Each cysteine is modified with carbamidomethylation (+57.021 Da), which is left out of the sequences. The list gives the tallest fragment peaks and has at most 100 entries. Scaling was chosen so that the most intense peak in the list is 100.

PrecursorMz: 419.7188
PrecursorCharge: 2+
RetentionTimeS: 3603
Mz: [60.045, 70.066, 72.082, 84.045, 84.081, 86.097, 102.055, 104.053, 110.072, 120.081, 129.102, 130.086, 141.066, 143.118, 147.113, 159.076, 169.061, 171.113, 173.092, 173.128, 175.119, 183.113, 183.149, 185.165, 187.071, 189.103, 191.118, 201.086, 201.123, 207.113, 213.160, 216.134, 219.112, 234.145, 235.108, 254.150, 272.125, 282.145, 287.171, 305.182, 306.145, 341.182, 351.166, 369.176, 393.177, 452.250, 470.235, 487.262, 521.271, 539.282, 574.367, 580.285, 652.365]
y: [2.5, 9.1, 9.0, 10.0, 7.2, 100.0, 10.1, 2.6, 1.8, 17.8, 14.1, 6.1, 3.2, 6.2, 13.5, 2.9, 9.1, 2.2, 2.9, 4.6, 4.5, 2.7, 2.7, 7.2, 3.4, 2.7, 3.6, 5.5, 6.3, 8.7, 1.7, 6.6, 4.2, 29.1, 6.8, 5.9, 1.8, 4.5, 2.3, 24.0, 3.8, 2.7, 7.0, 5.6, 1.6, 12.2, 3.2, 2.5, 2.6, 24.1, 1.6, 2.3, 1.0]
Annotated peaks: y1 +K 147.113, y2 +S 234.145, y3 +A 305.182, y4 +F 452.250, y5 +S 539.282, y6 +L 652.365, b2 +EG 187.071, y1-H2O 129.102, y1-NH3 130.086, y2-H2O 216.134, y3-H2O 287.171, y5-H2O 521.271, b2-H2O 169.061, b3-H2O 282.145, b4-H2O 369.176, a1 102.055, a2 159.076, internal GL-CO 143.118, internal GL 171.113, internal LS-CO 173.128, internal LS-H2O 183.113, internal FA-CO 191.118, internal LS 201.123, internal SF-CO 207.113, internal FA 219.112, internal SF 235.108, internal SFA 306.145, internal SFAS 393.177, imm S 60.045, imm E-H2O 84.045, imm K-NH3 84.081, imm L/I 86.097, imm F 120.081
Proposed sequence: EGLSFASK (prob. 99%)
Monoisotopic mass: 837.4232 Da | Precursor mass error: -0.2 ppm | Matched intensity: 82% | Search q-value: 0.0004 | Residues the ladder does not order: E1-G2

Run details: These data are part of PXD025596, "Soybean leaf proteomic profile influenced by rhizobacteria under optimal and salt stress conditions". Material from Glycine max was analysed. Soybean seeds were inoculated with the rhizobacteria Rhizobium sp. SL42, Hydrogenophaga sp. SL48, or both, with or without Bradyrhizobium japonicum, and grown under optimal or 150 mM NaCl conditions. Leaf proteomes were compared between inoculated and control plants to study growth promotion and salt stress responses. Proteolysis: trypsin. Note that the instrument was Q Exactive HF.